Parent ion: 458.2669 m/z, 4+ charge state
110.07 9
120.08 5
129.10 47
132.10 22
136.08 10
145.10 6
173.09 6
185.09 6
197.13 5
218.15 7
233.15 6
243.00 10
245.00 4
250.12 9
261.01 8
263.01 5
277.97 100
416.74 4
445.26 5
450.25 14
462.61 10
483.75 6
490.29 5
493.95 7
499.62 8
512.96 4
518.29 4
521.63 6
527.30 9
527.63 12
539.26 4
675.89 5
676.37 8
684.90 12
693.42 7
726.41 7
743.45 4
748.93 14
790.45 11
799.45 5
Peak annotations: 132.10 y1 +I, 233.15 y2 +T, 684.90 b12++, 748.93 b13++ +Q, 499.62 b13+++, 799.45 b14++ +T, 120.08 b3-H2O++, 675.89 b12-H2O++, 790.45 b14-H2O++
Peptide: KGAKIKELRENTQTTI
Match probability: 0.90
PTMs: none | Calculated monoisotopic mass: 1829.0371 Da | Error: +0.8 ppm | Matched intensity: 20% | From protein: Heterogeneous nuclear ribonucleoprotein K (HNRNPK, P61978) | Residues: 163-178 | Observed mass: 1829.038 Da | Residues whose order the peaks leave open: K1-T12

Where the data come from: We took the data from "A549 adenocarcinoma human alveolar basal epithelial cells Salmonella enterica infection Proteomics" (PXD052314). Organisms in this study: Escherichia coli and Homo sapiens. Experimental condition: strain: A549; material: cells. Enzyme: none (no digestion step). MS instrument: Orbitrap Exploris 480 | fragmentation: HCD.